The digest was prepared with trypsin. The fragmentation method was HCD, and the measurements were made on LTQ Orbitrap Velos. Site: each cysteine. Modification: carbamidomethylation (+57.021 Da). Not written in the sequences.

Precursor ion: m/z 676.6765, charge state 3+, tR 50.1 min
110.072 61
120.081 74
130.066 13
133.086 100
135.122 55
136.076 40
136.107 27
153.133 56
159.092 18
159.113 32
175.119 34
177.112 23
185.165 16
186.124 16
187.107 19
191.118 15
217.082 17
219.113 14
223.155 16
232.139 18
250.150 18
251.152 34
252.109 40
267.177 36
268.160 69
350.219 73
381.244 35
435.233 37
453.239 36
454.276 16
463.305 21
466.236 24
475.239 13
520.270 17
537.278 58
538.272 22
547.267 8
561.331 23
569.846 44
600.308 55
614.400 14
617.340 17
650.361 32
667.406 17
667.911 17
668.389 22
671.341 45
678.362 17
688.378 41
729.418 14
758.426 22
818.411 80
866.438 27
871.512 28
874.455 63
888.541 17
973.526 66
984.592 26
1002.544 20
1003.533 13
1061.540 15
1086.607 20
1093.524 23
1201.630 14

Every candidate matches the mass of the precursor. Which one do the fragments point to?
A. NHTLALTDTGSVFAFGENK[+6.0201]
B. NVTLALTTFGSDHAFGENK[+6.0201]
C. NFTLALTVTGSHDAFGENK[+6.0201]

Answer: A
b and y ions matched: 12 for A, 5 for B and 5 for C.

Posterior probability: 0.99
Identified fragments:
* 110.072 = immonium H
* 120.081 = immonium F
* 135.122 = y1-H2O
* 136.107 = y1-NH3
* 153.133 = y1
* 250.150 = y2-NH3
* 252.109 = b2
* 267.177 = y2
* 435.233 = y4-H2O
* 453.239 = y4
* 466.236 = b4
* 475.239 = b9-H2O^2+
* 537.278 = b5
* 547.267 = b11-H2O^2+
* 600.308 = y5
* 650.361 = b6
* 671.341 = y6
* 818.411 = y7
* 866.438 = b8
* 1061.540 = y10
* 1093.524 = b11-H2O